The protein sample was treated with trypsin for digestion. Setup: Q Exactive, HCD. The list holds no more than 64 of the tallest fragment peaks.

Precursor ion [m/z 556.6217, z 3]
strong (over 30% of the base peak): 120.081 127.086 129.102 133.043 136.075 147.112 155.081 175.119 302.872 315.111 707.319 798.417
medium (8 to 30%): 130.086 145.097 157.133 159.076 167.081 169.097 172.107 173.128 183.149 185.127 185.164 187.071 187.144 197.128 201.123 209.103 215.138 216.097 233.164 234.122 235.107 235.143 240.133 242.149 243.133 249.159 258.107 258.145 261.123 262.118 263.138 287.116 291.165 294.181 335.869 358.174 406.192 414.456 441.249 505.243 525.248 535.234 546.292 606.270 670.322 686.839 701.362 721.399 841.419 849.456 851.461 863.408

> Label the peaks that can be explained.
129.102 = y1-H2O, 130.086 = y1-NH3, 136.075 = Imm-Y, 147.112 = y1, 235.143 = a2, 240.133 = internal GVT-H2O, 258.145 = internal GVT, 263.138 = b2, 291.165 = y3, 406.192 = y4, 535.234 = y5, 546.292 = b5-H2O, 606.270 = y6, 707.319 = y7, 863.408 = y9

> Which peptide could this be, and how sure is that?
YVSLTIQGVTAEDSGK
Certainty: 0.99

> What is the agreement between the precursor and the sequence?
The error is +1.1 ppm relative to the theoretical m/z of 556.6211.

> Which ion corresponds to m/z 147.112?
For m/z 147.112, the assignment is y1: the last residue (K), charge 1+.

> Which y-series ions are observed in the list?
y1, y3, y4, y5, y6, y7 and y9.

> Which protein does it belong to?
Myomesin 2 (Myom2, Q14BI5), residues 1400 to 1415.